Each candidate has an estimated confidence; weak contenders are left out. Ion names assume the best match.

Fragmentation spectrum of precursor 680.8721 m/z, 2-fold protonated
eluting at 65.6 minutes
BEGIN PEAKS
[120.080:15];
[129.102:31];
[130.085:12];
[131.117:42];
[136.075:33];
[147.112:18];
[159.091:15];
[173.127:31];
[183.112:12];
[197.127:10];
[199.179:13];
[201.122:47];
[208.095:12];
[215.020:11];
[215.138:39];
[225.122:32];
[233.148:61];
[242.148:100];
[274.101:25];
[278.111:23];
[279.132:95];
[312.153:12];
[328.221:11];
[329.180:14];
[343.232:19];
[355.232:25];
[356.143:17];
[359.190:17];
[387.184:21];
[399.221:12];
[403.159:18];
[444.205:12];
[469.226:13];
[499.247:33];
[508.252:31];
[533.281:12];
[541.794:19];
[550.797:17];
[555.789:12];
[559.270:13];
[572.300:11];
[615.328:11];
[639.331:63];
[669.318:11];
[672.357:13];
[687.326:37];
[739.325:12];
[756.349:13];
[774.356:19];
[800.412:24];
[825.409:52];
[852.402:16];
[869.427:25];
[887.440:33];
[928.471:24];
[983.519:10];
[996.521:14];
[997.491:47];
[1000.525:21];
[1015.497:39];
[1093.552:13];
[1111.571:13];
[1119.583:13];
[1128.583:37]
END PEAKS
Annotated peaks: b2 (242.148), y2 (233.148), internal-SL (201.122), b9-H2O (997.491), b9 (1015.497), y2-H2O (215.138), b10 (1128.583), b6 (687.326), b9-H2O++ (499.247), b2-NH3 (225.122), internal-SL-CO (173.127), b9++ (508.252), b7 (800.412), b8 (928.471), b3 (329.180), prec-NH3++ (672.357), y10 (1119.583), b3-NH3 (312.153), b4 (444.205), internal-SL-H2O (183.112), b10-H2O++ (555.789), b6-H2O (669.318), b5 (572.300), y3-H2O (328.221)
Leading candidate: LQSDKDLQSLLT (very high)
Theoretical neutral mass: 1359.7246 Da | Mass error: +3.7 ppm | Intensity explained: 45% | Cleavages seen: 9 of 11 | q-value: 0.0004 | From protein: Coupling of ubiquitin conjugation to ER degradation protein 1 (CUE1, P38428) | Residues: 192-203 | Protein's organism: Saccharomyces cerevisiae | Measured neutral mass: 1359.730 Da | Order not fixed by the main ion series: L1-Q2, L11-T12

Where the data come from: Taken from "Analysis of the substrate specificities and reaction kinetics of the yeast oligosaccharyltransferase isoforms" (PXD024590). The sample was prepared from Saccharomyces cerevisiae. Conditions of this sample: strain: BY4742 derivative; material: purified oligosaccharyltransferase complex; genotype: OST3 complex only (ost6 deletion, OST3 overexpression, OST4-1D4 tag); extract: tryptic peptides, EndoH deglycosylated. The protein sample was treated with trypsin for digestion. MS instrument: Q Exactive | fragmentation: HCD.